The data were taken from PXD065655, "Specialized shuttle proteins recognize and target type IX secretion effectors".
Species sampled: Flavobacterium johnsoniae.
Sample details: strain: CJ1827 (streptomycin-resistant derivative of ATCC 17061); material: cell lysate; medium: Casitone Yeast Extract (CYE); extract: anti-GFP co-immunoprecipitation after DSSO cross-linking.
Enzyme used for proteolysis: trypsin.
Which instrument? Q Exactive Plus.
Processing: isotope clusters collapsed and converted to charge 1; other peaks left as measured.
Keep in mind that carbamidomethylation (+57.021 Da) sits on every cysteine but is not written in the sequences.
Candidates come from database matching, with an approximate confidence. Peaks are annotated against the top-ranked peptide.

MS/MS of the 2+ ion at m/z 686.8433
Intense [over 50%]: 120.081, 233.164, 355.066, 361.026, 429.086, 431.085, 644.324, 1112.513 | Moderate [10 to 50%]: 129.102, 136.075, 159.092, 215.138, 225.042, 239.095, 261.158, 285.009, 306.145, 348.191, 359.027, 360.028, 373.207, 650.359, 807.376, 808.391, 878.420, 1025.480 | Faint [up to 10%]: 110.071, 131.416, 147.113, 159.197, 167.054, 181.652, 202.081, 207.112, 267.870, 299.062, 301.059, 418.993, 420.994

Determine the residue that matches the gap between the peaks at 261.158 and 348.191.
Peak-to-peak difference 87.033; matches serine (S), residue mass 87.032.

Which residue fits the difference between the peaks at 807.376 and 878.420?
The step is 71.044; alanine (A) has residue mass 71.037 and matches it.

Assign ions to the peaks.
y1 (147.113), y3 (373.207), y6 (644.324), y7 (807.376), y8 (878.420), y9 (1025.480), y10 (1112.513), b2 (261.158), b3 (348.191), y1-H2O (129.102), b7-H2O (808.391), a2 (233.164), internal SFA (306.145), immonium F (120.081), immonium Y (136.075)

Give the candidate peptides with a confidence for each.
FISFAYPSSPEK
Confidence in the match: 99%

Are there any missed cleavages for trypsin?
There are none.

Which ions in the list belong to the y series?
y1, y3, y6, y7, y8, y9 and y10.

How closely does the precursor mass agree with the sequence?
Referenced to the computed m/z of 686.8428, the error is +0.7 ppm.